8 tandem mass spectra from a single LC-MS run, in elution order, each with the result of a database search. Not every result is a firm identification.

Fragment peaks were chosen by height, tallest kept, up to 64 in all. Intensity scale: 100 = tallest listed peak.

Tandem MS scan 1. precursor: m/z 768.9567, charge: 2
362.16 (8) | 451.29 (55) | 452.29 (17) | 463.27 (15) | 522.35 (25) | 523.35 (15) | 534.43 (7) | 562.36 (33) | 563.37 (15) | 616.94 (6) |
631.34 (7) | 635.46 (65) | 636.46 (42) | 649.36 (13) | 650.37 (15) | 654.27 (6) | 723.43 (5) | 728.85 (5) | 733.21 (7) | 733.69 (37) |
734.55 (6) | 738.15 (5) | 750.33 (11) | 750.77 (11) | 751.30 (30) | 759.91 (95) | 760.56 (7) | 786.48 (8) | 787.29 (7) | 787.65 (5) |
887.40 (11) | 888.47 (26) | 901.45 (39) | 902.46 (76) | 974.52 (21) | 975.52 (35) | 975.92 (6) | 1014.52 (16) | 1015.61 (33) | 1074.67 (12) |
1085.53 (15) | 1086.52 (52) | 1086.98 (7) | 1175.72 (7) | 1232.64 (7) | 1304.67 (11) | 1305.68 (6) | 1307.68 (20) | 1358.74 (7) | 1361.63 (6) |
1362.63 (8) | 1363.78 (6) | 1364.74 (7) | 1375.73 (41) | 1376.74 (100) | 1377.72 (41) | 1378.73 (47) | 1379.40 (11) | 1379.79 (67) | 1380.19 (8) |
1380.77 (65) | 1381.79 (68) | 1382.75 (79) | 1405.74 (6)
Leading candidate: [+304.2071]-GTVSHDLAK[+304.2071] selected as M+1 [confident]
PTMs: a TMTpro tag on the N-terminus and a TMTpro tag on K9
Chemical formula: C55[13C]14H116N14[15N]4O20
Calculated monoisotopic mass: 1534.8964 Da
Explained intensity: 31%
Backbone bonds with an ion: 8 of 8
Order not fixed by the main ion series: none
What each peak is: 451.29 (y1+), 522.35 (y2+), 635.46 (y3+), 750.33 (y4+), 887.40 (y5+), 974.52 (y6+), 362.16 (b1+), 463.27 (b2+), 562.36 (b3+), 649.36 (b4+), 786.48 (b5+), 901.45 (b6+), 1014.52 (b7+), 1085.53 (b8+), 631.34 (b4-H2O+), 534.43 (a3+), 759.91 (p-H2O++), 452.29 (y1+ iso1), 563.37 (b3+ iso1)

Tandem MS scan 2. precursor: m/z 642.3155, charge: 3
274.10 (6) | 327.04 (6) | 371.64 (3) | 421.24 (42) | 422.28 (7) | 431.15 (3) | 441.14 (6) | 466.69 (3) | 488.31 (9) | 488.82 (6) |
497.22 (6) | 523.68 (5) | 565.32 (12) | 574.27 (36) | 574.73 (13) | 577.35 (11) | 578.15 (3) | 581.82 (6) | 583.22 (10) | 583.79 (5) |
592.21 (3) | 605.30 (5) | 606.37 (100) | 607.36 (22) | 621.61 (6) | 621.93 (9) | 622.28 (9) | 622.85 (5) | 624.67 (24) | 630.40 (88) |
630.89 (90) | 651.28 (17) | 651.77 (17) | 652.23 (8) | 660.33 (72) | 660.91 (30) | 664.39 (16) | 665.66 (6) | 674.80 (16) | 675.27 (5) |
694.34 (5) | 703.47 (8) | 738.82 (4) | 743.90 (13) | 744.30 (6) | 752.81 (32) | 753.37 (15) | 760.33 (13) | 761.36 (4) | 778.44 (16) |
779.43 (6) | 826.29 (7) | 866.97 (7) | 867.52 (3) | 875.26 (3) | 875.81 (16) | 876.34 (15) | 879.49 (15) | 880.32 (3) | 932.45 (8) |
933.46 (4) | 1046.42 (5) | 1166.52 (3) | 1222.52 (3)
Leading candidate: [+304.2071]-DDAPGN[+0.9840]GNTNSGVFVR [fairly confident]
PTMs: a TMTpro tag on the N-terminus and deamidation on N6
Chemical formula: C74[13C]7H126N22[15N]2O30
Calculated monoisotopic mass: 1923.9247 Da
Precursor error: -0.0 ppm
Explained intensity: 57%
Backbone bonds with an ion: 11 of 15
Order not fixed by the main ion series: D1-A3, N6-G7, G12-V13
What each peak is: 274.10 (y2+), 421.24 (y3+), 577.35 (y5+), 664.39 (y6+), 778.44 (y7+), 879.49 (y8+), 497.22 (y9++), 583.22 (y11++), 1222.52 (y12+), 660.33 (y13++), 606.37 (b3+), 760.33 (b5+), 932.45 (b7+), 1046.42 (b8+), 523.68 (b8++), 574.27 (b9++), 674.80 (b11++), 752.81 (b13++), 875.81 (b15++), 488.31 (y9-H2O++), 651.28 (y13-H2O++), 565.32 (b9-H2O++), 622.28 (b10-H2O++), 694.34 (b12-H2O++), 743.90 (b13-H2O++), 866.97 (b15-H2O++), 422.28 (y3+ iso1), 578.15 (y5+ iso1), 607.36 (b3+ iso1), 761.36 (b5+ iso1), 779.43 (y7+ iso1), 880.32 (y8+ iso1), 933.46 (b7+ iso1)

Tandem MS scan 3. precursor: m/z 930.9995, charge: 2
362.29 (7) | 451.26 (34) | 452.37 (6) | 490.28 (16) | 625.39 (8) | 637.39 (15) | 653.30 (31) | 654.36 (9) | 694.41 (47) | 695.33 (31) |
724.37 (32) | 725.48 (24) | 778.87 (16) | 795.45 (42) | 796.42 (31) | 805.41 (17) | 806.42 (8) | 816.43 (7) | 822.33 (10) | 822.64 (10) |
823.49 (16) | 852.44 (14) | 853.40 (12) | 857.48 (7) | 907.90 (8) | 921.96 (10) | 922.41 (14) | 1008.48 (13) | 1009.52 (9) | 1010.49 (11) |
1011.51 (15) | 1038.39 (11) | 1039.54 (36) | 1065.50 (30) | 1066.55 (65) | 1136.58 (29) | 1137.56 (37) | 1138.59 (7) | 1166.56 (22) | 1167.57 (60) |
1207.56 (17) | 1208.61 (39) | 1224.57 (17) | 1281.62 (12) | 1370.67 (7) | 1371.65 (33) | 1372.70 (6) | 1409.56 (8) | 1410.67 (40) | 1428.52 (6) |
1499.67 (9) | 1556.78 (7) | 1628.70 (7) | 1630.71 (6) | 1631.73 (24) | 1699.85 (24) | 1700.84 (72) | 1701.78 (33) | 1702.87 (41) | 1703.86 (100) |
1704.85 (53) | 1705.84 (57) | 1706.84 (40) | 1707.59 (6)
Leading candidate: [+304.2071]-GQYAAGWQ[+0.9840]GGEK[+304.2071] [tentative]; or [+304.2071]-GQYAAGWQGGEK[+304.2071] selected as M+1 [doubtful]
What each peak is (first sequence): 451.26 (y1+), 637.39 (y3+), 694.41 (y4+), 823.49 (y5+), 1009.52 (y6+), 1066.55 (y7+), 1137.56 (y8+), 1208.61 (y9+), 1371.65 (y10+), 1499.67 (y11+), 362.29 (b1+), 490.28 (b2+), 653.30 (b3+), 724.37 (b4+), 795.45 (b5+), 852.44 (b6+), 1038.39 (b7+), 1167.57 (b8+), 1224.57 (b9+), 1281.62 (b10+), 1410.67 (b11+), 805.41 (y5-H2O+), 1207.56 (b9-NH3+), 625.39 (a3+), 1010.49 (a7+), 921.96 (p-H2O++), 452.37 (y1+ iso1), 654.36 (b3+ iso1), 1138.59 (y8+ iso1), 1372.70 (y10+ iso1)

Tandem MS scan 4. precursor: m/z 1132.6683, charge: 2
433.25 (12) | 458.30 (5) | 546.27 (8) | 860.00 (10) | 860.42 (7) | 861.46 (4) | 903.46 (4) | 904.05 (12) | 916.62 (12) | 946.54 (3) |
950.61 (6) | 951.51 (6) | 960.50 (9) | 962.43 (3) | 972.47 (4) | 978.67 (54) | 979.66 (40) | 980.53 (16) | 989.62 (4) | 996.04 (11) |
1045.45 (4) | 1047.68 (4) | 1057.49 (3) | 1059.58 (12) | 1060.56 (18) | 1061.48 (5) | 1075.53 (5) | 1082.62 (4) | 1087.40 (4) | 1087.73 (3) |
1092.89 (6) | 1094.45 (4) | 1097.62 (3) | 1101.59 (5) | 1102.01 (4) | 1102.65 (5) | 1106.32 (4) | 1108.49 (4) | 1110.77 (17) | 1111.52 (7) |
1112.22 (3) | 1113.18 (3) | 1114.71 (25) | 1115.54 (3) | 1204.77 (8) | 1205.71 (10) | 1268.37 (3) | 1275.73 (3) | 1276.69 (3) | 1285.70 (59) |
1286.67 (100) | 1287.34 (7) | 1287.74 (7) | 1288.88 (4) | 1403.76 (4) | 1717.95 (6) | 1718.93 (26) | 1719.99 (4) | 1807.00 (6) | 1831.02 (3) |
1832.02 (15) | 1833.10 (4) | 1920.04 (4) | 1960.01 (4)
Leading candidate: [+304.2071]-QIK[+304.2071]PEAQTTAEIAVR selected as M+1 [leaning]; or [+304.2071]-QIK[+304.2071]PEAQ[+0.9840]TTAEIAVR [doubtful]
What each peak is (first sequence): 458.30 (y4+), 860.42 (y8+), 1059.58 (y10+), 1285.70 (y12+), 1717.95 (y13+), 1831.02 (y14+), 433.25 (b1+), 546.27 (b2+), 978.67 (b3+), 1204.77 (b5+), 1275.73 (b6+), 1403.76 (b7+), 996.04 (b13++), 950.61 (a3+), 1047.68 (a4+), 960.50 (b3-H2O+ or b12++), 861.46 (y8+ iso1), 979.66 (b3+ iso1), 1276.69 (b6+ iso1)

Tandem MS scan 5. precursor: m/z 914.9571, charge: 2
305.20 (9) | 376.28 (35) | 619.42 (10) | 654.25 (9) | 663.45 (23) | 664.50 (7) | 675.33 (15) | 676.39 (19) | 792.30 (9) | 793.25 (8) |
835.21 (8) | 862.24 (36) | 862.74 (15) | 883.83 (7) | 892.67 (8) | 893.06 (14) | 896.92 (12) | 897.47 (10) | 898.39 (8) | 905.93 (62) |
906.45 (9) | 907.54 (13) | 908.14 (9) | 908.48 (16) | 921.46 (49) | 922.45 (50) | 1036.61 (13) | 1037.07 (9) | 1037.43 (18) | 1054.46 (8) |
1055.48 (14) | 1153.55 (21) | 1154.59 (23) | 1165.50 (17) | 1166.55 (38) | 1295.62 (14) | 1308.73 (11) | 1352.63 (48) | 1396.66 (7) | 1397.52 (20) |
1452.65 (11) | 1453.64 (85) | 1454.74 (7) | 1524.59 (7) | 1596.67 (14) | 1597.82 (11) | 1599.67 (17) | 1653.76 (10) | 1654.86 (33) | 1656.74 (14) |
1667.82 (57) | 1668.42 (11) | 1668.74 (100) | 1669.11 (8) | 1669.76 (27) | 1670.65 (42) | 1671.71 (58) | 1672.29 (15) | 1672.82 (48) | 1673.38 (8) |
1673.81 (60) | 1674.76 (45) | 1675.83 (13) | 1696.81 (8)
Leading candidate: [+304.2071]-ATGEEDFVTAAAGER selected as M+1 [confident]
PTMs: a TMTpro tag on the N-terminus
Chemical formula: C71[13C]7H123N19[15N]2O29
Calculated monoisotopic mass: 1826.8971 Da
Explained intensity: 18%
Backbone bonds with an ion: 10 of 14
Order not fixed by the main ion series: G3-E4, T9-A11, A12-G13
What each peak is: 675.33 (y7+), 921.46 (y9+), 1165.50 (y11+), 676.39 (y13++), 1452.65 (y14+), 376.28 (b1+), 663.45 (b4+), 792.30 (b5+), 907.54 (b6+), 1054.46 (b7+), 1153.55 (b8+), 1396.66 (b11+), 1524.59 (b13+), 1653.76 (b14+), 1036.61 (y10+ or b7-H2O+), 664.50 (b4+ iso1)

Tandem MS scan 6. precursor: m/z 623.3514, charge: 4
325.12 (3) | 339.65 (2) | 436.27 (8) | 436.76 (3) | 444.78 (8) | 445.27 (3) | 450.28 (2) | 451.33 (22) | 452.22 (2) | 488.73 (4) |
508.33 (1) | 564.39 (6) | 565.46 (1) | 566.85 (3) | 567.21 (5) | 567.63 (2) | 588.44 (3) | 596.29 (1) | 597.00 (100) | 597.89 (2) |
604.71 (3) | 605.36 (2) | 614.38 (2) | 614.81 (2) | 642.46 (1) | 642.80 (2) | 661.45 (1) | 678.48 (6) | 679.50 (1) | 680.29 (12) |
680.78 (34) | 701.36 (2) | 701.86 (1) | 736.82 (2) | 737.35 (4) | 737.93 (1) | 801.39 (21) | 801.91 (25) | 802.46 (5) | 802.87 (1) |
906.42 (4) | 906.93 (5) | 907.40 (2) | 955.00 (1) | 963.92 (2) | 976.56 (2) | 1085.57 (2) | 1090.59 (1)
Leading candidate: [+304.2071]-GTTVSAEHVSGAAEPLNLK[+304.2071] selected as M+1 [fairly confident]
PTMs: a TMTpro tag on the N-terminus and a TMTpro tag on K19
Chemical formula: C96[13C]14H183N25[15N]4O35
Calculated monoisotopic mass: 2488.3782 Da
Explained intensity: 20%
Backbone bonds with an ion: 4 of 18
Order not fixed by the main ion series: G1-A13, P15-L16, N17-L18
What each peak is: 451.33 (y1+), 678.48 (y3+), 444.78 (y5++), 736.82 (b13++), 801.39 (b14++), 906.42 (b16++), 452.22 (y1+ iso1), 679.50 (y3+ iso1)

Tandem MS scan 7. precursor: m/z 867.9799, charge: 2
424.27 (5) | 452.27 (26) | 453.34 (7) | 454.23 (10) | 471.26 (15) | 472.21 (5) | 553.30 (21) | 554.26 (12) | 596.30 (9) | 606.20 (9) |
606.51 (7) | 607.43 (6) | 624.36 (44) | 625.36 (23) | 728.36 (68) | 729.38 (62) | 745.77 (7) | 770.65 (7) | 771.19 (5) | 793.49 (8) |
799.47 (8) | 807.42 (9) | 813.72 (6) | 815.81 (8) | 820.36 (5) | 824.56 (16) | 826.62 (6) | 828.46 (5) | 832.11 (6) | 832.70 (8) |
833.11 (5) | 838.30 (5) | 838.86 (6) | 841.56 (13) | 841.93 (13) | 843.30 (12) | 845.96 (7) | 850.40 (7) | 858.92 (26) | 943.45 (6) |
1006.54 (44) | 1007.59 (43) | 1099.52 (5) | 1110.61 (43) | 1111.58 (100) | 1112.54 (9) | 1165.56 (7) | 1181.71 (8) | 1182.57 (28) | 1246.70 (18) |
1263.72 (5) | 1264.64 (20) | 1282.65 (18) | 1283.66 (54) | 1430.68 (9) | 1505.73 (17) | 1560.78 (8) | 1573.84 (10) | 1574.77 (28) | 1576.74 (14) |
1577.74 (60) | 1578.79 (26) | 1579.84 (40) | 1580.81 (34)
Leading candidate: [+304.2071]-FTAPAVDASVPQAR selected as M+1 [confident]
PTMs: a TMTpro tag on the N-terminus
Chemical formula: C71[13C]7H125N19[15N]2O23
Calculated monoisotopic mass: 1732.9433 Da
Explained intensity: 33%
Backbone bonds with an ion: 6 of 13
Order not fixed by the main ion series: P4-V6, A8-V10, P11-R14
What each peak is: 471.26 (y4+), 728.36 (y7+), 843.30 (y8+), 1110.61 (y11+), 1181.71 (y12+), 1282.65 (y13+), 452.27 (b1+), 553.30 (b2+), 624.36 (b3+), 1006.54 (b7+), 1263.72 (b10+), 454.23 (y4-NH3+), 1264.64 (y13-H2O+), 606.20 (b3-H2O+), 424.27 (a1+), 596.30 (a3+), 472.21 (y4+ iso1), 625.36 (b3+ iso1)

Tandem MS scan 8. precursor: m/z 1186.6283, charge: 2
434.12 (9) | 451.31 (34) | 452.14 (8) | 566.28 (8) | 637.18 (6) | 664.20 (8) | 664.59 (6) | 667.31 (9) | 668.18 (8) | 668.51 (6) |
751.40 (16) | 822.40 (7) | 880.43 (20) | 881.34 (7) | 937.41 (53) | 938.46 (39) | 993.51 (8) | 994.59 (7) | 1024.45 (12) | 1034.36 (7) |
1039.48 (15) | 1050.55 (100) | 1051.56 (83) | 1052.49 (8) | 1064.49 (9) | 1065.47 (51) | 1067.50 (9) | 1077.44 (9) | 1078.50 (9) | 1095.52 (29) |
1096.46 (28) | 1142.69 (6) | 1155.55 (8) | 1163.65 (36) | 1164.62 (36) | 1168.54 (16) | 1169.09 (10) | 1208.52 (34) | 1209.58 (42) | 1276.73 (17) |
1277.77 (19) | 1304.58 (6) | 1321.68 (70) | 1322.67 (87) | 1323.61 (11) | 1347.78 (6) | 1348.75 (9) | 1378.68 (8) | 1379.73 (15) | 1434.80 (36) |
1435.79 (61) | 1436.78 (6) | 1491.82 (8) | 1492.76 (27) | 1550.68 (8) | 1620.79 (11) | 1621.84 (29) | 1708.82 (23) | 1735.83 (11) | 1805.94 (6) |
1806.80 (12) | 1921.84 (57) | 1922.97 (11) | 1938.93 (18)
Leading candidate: [+304.2071]-ETEGTDSALIGLENADK[+304.2071] selected as M+1 [fairly confident]; or [+304.2071]-ETEGTDSALIGLEN[+0.9840]ADK[+304.2071] [doubtful]
PTMs: a TMTpro tag on the N-terminus and a TMTpro tag on K17
Chemical formula: C88[13C]14H169N21[15N]4O38
Calculated monoisotopic mass: 2370.2411 Da
Explained intensity: 51%
Backbone bonds with an ion: 14 of 16
Order not fixed by the main ion series: T2-E3, G4-T5
What each peak is (first sequence): 451.31 (y1+), 566.28 (y2+), 637.18 (y3+), 751.40 (y4+), 880.43 (y5+), 993.51 (y6+), 1050.55 (y7+), 1163.65 (y8+), 1276.73 (y9+), 1347.78 (y10+), 1434.80 (y11+), 434.12 (b1+), 664.20 (b3+), 822.40 (b5+), 937.41 (b6+), 1024.45 (b7+), 1095.52 (b8+), 1208.52 (b9+), 1321.68 (b10+), 1378.68 (b11+), 1491.82 (b12+), 1620.79 (b13+), 1805.94 (b15+), 1077.44 (b8-H2O+), 1304.58 (b10-NH3+), 1067.50 (a8+), 452.14 (y1+ iso1), 881.34 (y5+ iso1), 938.46 (b6+ iso1), 1051.56 (y7+ iso1)

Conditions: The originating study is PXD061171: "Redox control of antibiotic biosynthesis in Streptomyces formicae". Sample: Streptomyces formicae. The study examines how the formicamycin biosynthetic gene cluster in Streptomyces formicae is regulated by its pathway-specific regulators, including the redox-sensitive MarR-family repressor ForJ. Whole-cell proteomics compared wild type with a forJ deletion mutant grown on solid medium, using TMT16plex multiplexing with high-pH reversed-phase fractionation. Recorded for this sample: material: whole-cell biomass; medium: SFM agar; time: 5 days growth. Cleaved with trypsin. MS instrument: Orbitrap Eclipse | fragmentation: CID. Fragments were measured at unit resolution, so match them within 0.5 m/z.